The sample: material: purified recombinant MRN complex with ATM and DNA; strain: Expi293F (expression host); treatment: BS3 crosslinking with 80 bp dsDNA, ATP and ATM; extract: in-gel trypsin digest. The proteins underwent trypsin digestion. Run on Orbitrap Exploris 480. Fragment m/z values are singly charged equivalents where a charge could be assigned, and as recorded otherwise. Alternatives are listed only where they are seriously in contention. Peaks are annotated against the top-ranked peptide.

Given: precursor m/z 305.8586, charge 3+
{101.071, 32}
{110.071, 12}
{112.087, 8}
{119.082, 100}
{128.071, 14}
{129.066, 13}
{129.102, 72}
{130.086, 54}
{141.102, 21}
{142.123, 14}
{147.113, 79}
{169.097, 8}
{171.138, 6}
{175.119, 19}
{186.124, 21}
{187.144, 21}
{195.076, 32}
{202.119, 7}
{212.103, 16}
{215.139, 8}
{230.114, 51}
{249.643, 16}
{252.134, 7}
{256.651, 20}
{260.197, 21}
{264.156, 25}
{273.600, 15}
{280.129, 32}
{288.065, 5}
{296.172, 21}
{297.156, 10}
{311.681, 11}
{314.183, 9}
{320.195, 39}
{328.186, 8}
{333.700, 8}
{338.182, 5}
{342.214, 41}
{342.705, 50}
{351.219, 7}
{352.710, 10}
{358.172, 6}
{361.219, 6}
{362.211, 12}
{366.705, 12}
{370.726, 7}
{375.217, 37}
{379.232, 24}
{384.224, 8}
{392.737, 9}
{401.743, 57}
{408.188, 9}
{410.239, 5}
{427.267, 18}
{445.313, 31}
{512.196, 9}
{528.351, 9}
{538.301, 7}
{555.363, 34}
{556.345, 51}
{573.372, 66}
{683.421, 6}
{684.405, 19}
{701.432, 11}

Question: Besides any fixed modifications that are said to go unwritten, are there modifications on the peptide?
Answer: Modified: yes (carbamidomethylation on K5).

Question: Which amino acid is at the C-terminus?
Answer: Lysine (K).

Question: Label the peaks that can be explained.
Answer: immonium Q = 101.071 | y_1-H2O = 129.102 | y_1-NH3 = 130.086 | y_1 = 147.113 | a_2 = 187.144 | b_2 = 215.139 | y_2 = 260.197 | y_5-NH3^2 = 342.705 | y_5^2 = 351.219 | int. TQQ = 358.172 | y_6-H2O^2 = 392.737 | y_6^2 = 401.743 | int. QK[Carbamidomethyl]I = 427.267 | y_3 = 445.313 | y_4-H2O = 555.363 | y_4-NH3 = 556.345 | y_4 = 573.372 | y_5-NH3 = 684.405 | y_5 = 701.432

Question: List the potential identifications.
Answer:
1. ITQQK[Carbamidomethyl]IK, 90%

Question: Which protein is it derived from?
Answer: Serine-protein kinase ATM (ATM, Q13315), residues 1576 to 1582.